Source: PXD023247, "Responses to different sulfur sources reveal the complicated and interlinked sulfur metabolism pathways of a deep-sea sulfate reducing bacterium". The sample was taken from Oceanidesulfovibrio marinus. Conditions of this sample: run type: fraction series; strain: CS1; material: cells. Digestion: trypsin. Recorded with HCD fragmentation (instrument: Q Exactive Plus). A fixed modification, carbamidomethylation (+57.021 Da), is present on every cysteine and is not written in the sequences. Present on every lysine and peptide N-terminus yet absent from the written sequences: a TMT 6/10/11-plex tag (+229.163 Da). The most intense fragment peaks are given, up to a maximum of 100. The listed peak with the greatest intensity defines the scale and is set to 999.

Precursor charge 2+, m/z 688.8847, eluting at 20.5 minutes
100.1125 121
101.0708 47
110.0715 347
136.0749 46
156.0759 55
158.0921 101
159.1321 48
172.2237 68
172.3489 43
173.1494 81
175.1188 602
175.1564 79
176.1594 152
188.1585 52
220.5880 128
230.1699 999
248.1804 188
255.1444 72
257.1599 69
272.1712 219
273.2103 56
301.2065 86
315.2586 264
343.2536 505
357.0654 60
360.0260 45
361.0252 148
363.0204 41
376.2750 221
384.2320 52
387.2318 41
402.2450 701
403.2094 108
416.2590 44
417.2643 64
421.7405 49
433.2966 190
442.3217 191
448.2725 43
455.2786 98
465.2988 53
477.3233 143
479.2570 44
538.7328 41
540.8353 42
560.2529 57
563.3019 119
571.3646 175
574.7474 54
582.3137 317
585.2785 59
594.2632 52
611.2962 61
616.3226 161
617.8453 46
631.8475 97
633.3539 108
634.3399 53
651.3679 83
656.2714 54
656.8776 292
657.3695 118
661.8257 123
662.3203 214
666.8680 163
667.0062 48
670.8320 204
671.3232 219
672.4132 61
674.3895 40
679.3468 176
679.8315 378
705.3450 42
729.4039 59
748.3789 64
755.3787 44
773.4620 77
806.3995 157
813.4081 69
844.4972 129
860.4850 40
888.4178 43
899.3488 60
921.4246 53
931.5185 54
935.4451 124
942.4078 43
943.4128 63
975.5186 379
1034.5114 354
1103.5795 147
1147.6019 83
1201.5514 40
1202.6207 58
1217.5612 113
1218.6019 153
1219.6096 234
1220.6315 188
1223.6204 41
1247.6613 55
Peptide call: IVETTSDQVR [99%]
PTMs: only the fixed ones; Elemental formula: C55[13C]4H102N15[15N]O21; Calculated mass: 1375.7510 Da; Mass error: +2.8 ppm; Matched intensity: 38%; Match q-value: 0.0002; Neutral mass: 1375.755 Da
Fragment annotation:
101.0708,immonium Q
158.0921,y1-NH3
175.1188,y1
230.1699,tag ion
257.1599,y2-NH3
315.2586,a1
343.2536,b1
384.2320,y3-H2O
402.2450,y3
442.3217,b2
571.3646,b3
672.4132,b4
705.3450,y6
773.4620,b5
806.3995,y7
860.4850,b6
935.4451,y8
975.5186,b7
1034.5114,y9
1103.5795,b8